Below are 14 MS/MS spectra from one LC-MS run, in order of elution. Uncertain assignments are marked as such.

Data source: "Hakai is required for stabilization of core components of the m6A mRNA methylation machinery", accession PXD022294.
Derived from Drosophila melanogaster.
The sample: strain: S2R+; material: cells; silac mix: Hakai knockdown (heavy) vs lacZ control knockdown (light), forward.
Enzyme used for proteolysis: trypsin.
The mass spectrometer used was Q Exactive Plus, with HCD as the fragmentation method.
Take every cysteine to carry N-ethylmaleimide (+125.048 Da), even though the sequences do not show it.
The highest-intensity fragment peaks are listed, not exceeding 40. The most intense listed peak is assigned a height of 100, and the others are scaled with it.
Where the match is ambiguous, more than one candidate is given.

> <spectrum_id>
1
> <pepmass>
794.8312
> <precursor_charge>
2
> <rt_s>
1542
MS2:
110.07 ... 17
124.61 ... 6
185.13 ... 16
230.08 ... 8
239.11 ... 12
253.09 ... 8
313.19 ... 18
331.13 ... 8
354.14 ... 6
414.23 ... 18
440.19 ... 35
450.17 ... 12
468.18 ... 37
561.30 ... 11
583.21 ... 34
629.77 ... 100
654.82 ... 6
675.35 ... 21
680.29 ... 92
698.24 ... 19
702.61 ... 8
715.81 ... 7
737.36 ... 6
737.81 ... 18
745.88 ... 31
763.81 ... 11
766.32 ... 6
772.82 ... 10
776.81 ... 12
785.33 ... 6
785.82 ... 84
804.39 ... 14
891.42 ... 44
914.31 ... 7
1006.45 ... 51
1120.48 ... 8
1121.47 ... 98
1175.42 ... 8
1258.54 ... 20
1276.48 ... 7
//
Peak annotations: 185.13 y1 +R[+10.0083] | 313.19 y3 +GA | 414.23 y4 +T | 561.30 y5 +F | 675.35 y6 +N | 804.39 y7 +E | 891.42 y8 +S | 1006.45 y9 +D | 1121.47 y10 +D | 1258.54 y11 +H | 629.77 y11^2+ | 680.29 y12^2+ +T | 737.81 y13^2+ +D | 766.32 y14^2+ +G | 230.08 b3 +GGD | 331.13 b4 +T | 468.18 b5 +H | 583.21 b6 +D | 698.24 b7 +D | 914.31 b9 +SE | 1175.42 b11 +NF | 1276.48 b12 +T | 450.17 b5-H2O | 440.19 a5 | 785.82 p-H2O^2+ | 239.11 internal-TH | 253.09 internal-HD | 354.14 internal-DTH | 110.07 Imm-H
Proposed peptide: GGDTHDDSENFTGAR[+10.0083]
Match confidence: 0.99
Could also be: n/a
PTMs: a heavy SILAC label on R15; Cleavages seen: 13 of 14; Organism: Drosophila melanogaster

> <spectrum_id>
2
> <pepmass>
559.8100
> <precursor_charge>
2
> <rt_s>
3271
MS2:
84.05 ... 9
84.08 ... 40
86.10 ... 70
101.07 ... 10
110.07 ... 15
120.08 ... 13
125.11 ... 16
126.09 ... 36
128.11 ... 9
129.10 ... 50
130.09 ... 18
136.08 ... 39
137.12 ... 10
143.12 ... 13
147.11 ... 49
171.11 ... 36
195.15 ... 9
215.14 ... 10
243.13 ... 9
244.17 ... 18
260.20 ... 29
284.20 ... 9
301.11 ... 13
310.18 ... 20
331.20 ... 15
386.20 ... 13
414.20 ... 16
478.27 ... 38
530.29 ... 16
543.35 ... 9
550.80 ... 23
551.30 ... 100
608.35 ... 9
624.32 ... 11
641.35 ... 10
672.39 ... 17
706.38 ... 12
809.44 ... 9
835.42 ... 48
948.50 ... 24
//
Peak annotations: 147.11 y1 +K | 310.18 y2 +Y | 478.27 y4 +PA | 706.38 y6 +EV | 835.42 y7 +E | 948.50 y8 +L | 171.11 b1 +[+42.0106]-K | 284.20 b2 +L | 641.35 b5 +EEV | 809.44 b7 +PA | 129.10 y1-H2O | 130.09 y1-NH3 | 624.32 b5-NH3 | 143.12 a1 | 550.80 p-H2O^2+ | 551.30 p-NH3^2+ | 215.14 internal-LE-CO | 243.13 internal-LE | 84.05 Imm-E-H2O | 84.08 Imm-K-NH3 | 86.10 Imm-L/I | 136.08 Imm-Y
Proposed peptide: [+42.0106]-KLEEVPAYK
Match confidence: 0.90
Could also be: n/a
PTMs: acetylation on the N-terminus; Cleavages seen: 6 of 8; Organism: Drosophila melanogaster

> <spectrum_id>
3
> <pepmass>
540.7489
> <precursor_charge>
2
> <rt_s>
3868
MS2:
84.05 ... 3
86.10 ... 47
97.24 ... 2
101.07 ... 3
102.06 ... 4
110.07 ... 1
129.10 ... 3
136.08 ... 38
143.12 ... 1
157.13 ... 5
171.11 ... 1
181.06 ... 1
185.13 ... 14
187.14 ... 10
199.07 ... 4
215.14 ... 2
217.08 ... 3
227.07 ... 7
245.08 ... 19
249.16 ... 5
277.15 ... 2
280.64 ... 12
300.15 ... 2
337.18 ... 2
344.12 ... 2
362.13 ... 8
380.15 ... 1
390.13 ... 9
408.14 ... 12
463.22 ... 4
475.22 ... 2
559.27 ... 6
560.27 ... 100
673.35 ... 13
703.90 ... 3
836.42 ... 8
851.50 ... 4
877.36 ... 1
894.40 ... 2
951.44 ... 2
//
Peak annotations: 185.13 y1 +R[+10.0083] | 300.15 y2 +D | 463.22 y3 +Y | 560.27 y4 +P | 280.64 y4^2+ | 673.35 y5 +L | 337.18 y5^2+ | 836.42 y6 +Y | 951.44 y7 +D | 245.08 b2 +ED | 408.14 b3 +Y | 227.07 b2-H2O | 390.13 b3-H2O | 102.06 a1 | 217.08 a2 | 380.15 a3 | 249.16 internal-YL-CO | 277.15 internal-YL | 84.05 Imm-E-H2O | 86.10 Imm-L/I | 136.08 Imm-Y
Proposed peptide: EDYLPYDR[+10.0083]
Match confidence: 0.99
Could also be: n/a
PTMs: a heavy SILAC label on R8; Cleavages seen: 7 of 7

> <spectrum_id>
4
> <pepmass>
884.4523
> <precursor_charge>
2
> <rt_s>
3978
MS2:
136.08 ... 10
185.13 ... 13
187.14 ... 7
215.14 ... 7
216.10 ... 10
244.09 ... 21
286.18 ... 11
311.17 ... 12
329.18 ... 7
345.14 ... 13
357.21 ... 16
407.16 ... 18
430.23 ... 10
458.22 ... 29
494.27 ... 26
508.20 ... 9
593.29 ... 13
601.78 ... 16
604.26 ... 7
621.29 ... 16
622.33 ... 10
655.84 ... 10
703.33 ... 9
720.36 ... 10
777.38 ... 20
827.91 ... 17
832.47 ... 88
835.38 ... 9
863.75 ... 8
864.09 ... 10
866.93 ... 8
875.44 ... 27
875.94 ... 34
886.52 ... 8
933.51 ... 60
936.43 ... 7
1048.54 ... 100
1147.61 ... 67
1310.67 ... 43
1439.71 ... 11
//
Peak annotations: 185.13 y1 +R[+10.0083] | 286.18 y2 +T | 357.21 y3 +A | 494.27 y4 +H | 622.33 y5 +Q | 832.47 y7 +PL | 933.51 y8 +T | 1048.54 y9 +D | 1147.61 y10 +V | 1310.67 y11 +Y | 655.84 y11^2+ | 1439.71 y12 +E | 777.38 y13^2+ +N | 827.91 y14^2+ +T | 215.14 b2 +LT | 329.18 b3 +N | 458.22 b4 +E | 621.29 b5 +Y | 720.36 b6 +V | 835.38 b7 +D | 936.43 b8 +T | 311.17 b3-H2O | 604.26 b5-NH3 | 703.33 b6-NH3 | 187.14 a2 | 430.23 a4 | 593.29 a5 | 875.44 p-H2O^2+ | 875.94 p-NH3^2+ | 216.10 internal-TN | 244.09 internal-NE | 345.14 internal-TNE | 407.16 internal-NEY | 508.20 internal-TNEY | 136.08 Imm-Y
Proposed peptide: LTNEYVDTPLQHATR[+10.0083]
Match confidence: 0.99
Could also be: n/a
PTMs: a heavy SILAC label on R15; Cleavages seen: 13 of 14; Organism: Drosophila melanogaster

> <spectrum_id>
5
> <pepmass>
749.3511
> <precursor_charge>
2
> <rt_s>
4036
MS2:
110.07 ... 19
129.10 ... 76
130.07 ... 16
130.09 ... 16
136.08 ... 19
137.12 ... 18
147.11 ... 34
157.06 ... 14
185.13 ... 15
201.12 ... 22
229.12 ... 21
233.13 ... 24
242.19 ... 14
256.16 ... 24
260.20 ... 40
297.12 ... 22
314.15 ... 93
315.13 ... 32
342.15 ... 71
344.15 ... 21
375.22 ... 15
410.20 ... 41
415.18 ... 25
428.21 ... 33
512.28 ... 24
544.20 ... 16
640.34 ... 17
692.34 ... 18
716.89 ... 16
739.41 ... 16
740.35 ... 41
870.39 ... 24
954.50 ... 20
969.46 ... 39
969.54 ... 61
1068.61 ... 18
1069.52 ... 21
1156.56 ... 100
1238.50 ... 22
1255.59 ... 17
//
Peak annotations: 147.11 y1 +K | 260.20 y2 +I | 375.22 y3 +D | 512.28 y4 +H | 640.34 y5 +Q | 739.41 y6 +V | 954.50 y8 +TN | 1156.56 y10 +SD | 342.15 b2 +[+26.0157]-EW | 544.20 b4 +SD | 1238.50 b10 | 129.10 y1-H2O | 130.09 y1-NH3 | 242.19 y2-H2O | 314.15 a2 | 740.35 p-H2O^2+ | 201.12 internal-DI-CO | 229.12 internal-DI | 110.07 Imm-H
Proposed peptide: [+26.0157]-EWSDTNVQHDIK
Match confidence: 0.90
Could also be: n/a
PTMs: an acetaldehyde adduct on the N-terminus; Cleavages seen: 8 of 11; Organism: Drosophila melanogaster

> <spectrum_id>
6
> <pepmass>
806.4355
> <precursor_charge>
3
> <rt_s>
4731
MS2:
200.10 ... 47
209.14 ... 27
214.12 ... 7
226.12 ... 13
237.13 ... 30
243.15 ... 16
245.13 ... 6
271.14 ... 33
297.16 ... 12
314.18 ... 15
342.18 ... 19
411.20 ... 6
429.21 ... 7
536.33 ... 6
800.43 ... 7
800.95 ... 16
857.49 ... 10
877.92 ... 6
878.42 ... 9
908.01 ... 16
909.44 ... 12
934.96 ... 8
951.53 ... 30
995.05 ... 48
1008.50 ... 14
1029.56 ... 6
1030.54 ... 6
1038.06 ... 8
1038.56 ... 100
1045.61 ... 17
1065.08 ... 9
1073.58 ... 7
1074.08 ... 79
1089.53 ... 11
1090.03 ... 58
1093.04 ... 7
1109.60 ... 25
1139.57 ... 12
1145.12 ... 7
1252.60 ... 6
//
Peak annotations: 1045.61 y9 | 800.95 y15^2+ | 857.49 y16^2+ +I | 908.01 y17^2+ +T | 951.53 y18^2+ +S | 995.05 y19^2+ +S | 1038.56 y20^2+ +S | 1074.08 y21^2+ +A | 1109.60 y22^2+ +A | 1145.12 y23^2+ +A | 200.10 b3 +GAA | 271.14 b4 +A | 342.18 b5 +A | 429.21 b6 +S | 1029.56 y20-H2O^2+ | 1065.08 y21-H2O^2+ | 411.20 b6-H2O | 243.15 a4 | 314.18 a5 | 800.43 p-H2O^3+ | 214.12 internal-AAA
Proposed peptide: GAAAASSSTISSSSAK[+8.0142]PTDITHLIK[+8.0142]
Match confidence: 0.90
Could also be: n/a
PTMs: a heavy SILAC label on K16 and a heavy SILAC label on K25; Cleavages seen: 10 of 24; Organism: Drosophila melanogaster

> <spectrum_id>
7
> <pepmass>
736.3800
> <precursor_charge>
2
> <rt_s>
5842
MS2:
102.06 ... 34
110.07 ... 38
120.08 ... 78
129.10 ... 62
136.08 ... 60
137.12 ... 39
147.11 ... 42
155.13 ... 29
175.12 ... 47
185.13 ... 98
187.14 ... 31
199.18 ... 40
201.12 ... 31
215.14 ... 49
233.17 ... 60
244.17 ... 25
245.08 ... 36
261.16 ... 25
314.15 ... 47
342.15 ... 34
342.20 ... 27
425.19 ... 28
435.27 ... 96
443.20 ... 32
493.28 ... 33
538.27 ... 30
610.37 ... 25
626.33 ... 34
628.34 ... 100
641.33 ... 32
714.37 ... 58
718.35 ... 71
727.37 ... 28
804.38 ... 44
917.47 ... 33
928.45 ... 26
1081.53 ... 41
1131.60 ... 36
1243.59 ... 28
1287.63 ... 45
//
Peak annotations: 185.13 y1 +R[+10.0083] | 628.34 y10^2+ | 1287.63 b11 | 727.37 p-H2O^2+ | 102.06 Imm-E | 120.08 Imm-F
Proposed peptide: TDR[+10.0083]EGILFVMDR[+10.0083]
Match confidence: 0.30
Could also be: none of these (0.70)

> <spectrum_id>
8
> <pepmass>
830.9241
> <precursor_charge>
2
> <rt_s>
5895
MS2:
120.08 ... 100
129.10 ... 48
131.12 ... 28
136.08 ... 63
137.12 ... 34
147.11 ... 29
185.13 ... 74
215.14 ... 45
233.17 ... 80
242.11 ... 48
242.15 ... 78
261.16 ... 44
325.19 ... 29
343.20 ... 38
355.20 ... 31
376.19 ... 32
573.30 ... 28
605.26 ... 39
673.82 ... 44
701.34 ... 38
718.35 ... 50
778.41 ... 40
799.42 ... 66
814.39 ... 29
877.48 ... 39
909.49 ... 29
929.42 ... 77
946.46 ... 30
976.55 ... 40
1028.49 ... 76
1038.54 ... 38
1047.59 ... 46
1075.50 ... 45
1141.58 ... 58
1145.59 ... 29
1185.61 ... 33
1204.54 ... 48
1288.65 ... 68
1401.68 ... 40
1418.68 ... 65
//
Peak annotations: 605.26 y5 | 718.35 y6 +L | 946.46 y8 +DI | 1075.50 y9 +E | 1204.54 y10 +E | 1418.68 y12 +TL | 242.15 b2 +LQ | 343.20 b3 +T | 325.19 b3-H2O | 1038.54 b9-NH3
Proposed peptide: LQTLEEDILNNDSR isolated at M+1
Match confidence: 0.90
Could also be: n/a
PTMs: none; Cleavages seen: 7 of 13; Organism: Drosophila melanogaster

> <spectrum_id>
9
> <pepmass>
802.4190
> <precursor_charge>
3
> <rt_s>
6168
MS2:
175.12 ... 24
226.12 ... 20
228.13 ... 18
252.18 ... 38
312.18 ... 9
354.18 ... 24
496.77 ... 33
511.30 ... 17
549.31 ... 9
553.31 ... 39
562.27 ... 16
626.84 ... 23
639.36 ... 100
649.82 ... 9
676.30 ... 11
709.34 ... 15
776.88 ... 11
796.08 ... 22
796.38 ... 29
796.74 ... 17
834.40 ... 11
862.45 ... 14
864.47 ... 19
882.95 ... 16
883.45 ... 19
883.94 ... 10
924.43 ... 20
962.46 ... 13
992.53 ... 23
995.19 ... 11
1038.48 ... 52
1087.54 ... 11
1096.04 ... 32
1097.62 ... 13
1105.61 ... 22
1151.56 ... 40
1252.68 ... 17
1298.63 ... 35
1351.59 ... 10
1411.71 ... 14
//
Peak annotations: 175.12 y1 +R | 312.18 y2 +H | 562.27 y4 +SY | 709.34 y5 +F | 796.38 y6 +S | 924.43 y7 +Q | 1038.48 y8 +N | 1151.56 y9 +L | 1298.63 y10 +F | 649.82 y10^2+ | 1411.71 y11 +L | 882.95 y14^2+ +PQQ | 511.30 b5 | 639.36 b6 +Q | 864.47 b8 +PQ | 992.53 b9 +Q | 496.77 b9^2+ | 1105.61 b10 +L | 553.31 b10^2+ | 1252.68 b11 +F | 626.84 b11^2+ | 796.08 p-NH3^3+ | 226.12 internal-QP | 228.13 internal-LN | 354.18 internal-QPQ | 883.45 y14^2+ iso1
Proposed peptide: RSPGLQPQQLFLNQSFSYHR isolated at M+2
Match confidence: 0.99
Could also be: n/a
PTMs: none; Cleavages seen: 13 of 19; Organism: Drosophila melanogaster

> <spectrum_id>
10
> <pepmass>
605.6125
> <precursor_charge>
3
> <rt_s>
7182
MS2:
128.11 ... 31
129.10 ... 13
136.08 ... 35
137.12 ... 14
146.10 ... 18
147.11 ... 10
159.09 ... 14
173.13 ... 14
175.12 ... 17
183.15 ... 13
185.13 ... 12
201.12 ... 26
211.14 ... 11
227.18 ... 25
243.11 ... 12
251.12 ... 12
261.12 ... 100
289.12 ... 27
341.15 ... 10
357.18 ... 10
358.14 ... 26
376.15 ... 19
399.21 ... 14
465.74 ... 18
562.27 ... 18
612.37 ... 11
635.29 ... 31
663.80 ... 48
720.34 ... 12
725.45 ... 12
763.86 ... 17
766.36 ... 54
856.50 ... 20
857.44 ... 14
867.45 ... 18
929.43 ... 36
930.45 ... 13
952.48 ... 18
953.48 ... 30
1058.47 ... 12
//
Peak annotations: 175.12 y1 +R | 399.21 y3 +SH | 562.27 y4 +Y | 766.36 y6 +GF | 929.43 y7 +Y | 1058.47 y8 +E | 635.29 y10^2+ +PN | 663.80 y11^2+ +G | 720.34 y12^2+ +L | 763.86 y13^2+ +S | 289.12 b2 +[+26.0157]-DF | 376.15 b3 +S | 358.14 b3-H2O | 261.12 a2 | 173.13 internal-SL-CO | 201.12 internal-SL | 341.15 internal-PNE | 136.08 Imm-Y
Proposed peptide: [+26.0157]-DFSLGPNEYGFYSHR
Match confidence: 0.85
Could also be: none of these (0.15)
PTMs: an acetaldehyde adduct on the N-terminus; Cleavages seen: 10 of 14; Organism: Drosophila melanogaster

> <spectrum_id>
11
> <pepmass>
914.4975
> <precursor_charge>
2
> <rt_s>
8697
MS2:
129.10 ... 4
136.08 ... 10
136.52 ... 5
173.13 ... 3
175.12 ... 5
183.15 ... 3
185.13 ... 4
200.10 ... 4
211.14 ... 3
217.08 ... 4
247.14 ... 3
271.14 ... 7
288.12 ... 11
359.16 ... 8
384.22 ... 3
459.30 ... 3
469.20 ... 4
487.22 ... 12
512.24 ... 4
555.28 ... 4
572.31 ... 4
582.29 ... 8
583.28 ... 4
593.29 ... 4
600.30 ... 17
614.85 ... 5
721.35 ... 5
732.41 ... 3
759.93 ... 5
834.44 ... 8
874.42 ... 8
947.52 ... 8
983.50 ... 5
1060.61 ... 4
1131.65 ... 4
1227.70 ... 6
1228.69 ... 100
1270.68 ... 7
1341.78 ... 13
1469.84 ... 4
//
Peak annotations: 185.13 y1 +R[+10.0083] | 593.29 y5 | 721.35 y6 +Q | 834.44 y7 +I | 947.52 y8 +I | 1060.61 y9 +L | 1131.65 y10 +A | 1228.69 y11 +P | 614.85 y11^2+ | 1341.78 y12 +L | 1469.84 y13 +Q | 217.08 b2 +TD | 288.12 b3 +A | 359.16 b4 +A | 487.22 b5 +Q | 600.30 b6 +L | 469.20 b5-H2O | 582.29 b6-H2O | 583.28 b6-NH3 | 572.31 a6 | 183.15 internal-LP-CO | 200.10 internal-AQ | 211.14 internal-LP | 271.14 internal-AAQ | 384.22 internal-AAQL | 136.08 Imm-Y
Proposed peptide: TDAAQLPALIIQASSYR[+10.0083]
Match confidence: 0.99
Could also be: n/a
PTMs: a heavy SILAC label on R17; Cleavages seen: 12 of 16; Organism: Drosophila melanogaster

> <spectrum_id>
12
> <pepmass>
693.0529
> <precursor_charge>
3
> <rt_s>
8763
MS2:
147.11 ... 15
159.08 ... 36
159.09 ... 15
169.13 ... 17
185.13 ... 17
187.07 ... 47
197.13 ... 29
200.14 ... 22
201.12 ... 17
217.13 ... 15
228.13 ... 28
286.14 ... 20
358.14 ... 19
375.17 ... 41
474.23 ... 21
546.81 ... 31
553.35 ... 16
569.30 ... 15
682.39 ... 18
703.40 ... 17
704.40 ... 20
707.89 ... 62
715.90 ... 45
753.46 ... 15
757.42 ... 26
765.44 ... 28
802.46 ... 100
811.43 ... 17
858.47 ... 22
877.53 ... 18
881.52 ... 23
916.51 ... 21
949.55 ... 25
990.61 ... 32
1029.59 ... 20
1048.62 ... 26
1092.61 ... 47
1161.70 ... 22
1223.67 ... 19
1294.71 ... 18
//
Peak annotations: 147.11 y1 +K | 553.35 y5 | 753.46 y7 +SI | 881.52 y8 +Q | 1223.67 y12 | 1294.71 y13 +A | 704.40 y14^2+ +I | 802.46 y16^2+ +PV | 375.17 b3 +[+42.0106]-QFG | 474.23 b4 +V | 358.14 b3-NH3 | 765.44 b7-H2O | 228.13 internal-GGI
Proposed peptide: [+42.0106]-QFGVPVIADGGIQSIGHIVK
Match confidence: 0.85
Could also be: none of these (0.15)
PTMs: acetylation on the N-terminus; Cleavages seen: 9 of 19; Organism: Drosophila melanogaster

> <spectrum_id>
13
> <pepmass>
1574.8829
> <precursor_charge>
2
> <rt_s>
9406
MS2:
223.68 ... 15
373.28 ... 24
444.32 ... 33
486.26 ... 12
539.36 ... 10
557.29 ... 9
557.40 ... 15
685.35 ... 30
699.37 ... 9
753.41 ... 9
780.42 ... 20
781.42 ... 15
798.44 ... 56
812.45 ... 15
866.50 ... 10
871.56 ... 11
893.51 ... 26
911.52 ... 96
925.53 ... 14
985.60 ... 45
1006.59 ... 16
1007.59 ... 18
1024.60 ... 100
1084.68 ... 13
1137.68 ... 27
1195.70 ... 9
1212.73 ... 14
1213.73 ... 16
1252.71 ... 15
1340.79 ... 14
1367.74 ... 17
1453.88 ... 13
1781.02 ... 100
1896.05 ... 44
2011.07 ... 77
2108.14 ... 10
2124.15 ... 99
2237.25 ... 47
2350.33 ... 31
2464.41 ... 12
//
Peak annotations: 373.28 y3 +IIK | 444.32 y4 +A | 557.40 y5 +L | 871.56 y8 +NSL | 985.60 y9 +N | 1084.68 y10 +V | 1212.73 y11 +Q | 1340.79 y12 +Q | 1453.88 y13 +L | 1781.02 y16 +PTE | 1896.05 y17 +D | 2011.07 y18 +D | 2124.15 y19 +L | 2237.25 y20 +I | 2350.33 y21 +L | 486.26 b5 | 557.29 b6 +A | 685.35 b7 +Q | 798.44 b8 +L | 911.52 b9 +L | 1024.60 b10 +I | 1137.68 b11 +L | 1252.71 b12 +D | 1367.74 b13 +D | 1195.70 y11-NH3 | 780.42 b8-H2O | 781.42 b8-NH3 | 893.51 b9-H2O | 1006.59 b10-H2O | 1007.59 b10-NH3 | 1213.73 y11 iso1
Proposed peptide: VGDTLAQLLILDDPTELQQVNNSLLAIIK isolated at M+1
Match confidence: 0.99
Could also be: n/a
PTMs: none; Cleavages seen: 18 of 28; Organism: Drosophila melanogaster

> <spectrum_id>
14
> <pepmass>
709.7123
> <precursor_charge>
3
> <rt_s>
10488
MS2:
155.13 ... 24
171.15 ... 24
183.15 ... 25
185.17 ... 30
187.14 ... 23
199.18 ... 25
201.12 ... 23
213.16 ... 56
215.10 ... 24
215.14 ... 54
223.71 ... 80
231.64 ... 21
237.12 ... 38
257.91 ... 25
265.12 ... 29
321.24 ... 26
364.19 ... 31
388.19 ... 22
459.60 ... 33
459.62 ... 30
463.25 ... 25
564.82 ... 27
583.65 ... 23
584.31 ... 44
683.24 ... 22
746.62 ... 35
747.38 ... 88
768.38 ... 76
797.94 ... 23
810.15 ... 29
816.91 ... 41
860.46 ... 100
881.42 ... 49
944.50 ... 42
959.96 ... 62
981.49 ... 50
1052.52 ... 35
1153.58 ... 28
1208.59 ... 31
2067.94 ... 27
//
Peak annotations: 768.38 y6 | 981.49 y8 +NV | 1052.52 y9 +A | 1153.58 y10 +T | 584.31 b5 | 747.38 b6 +Y | 860.46 b7 +I
Proposed peptide: RLENAYILTANVSLEYEK isolated at M+1
Match confidence: 0.90
Could also be: n/a
PTMs: none; Cleavages seen: 7 of 17; Organism: Drosophila melanogaster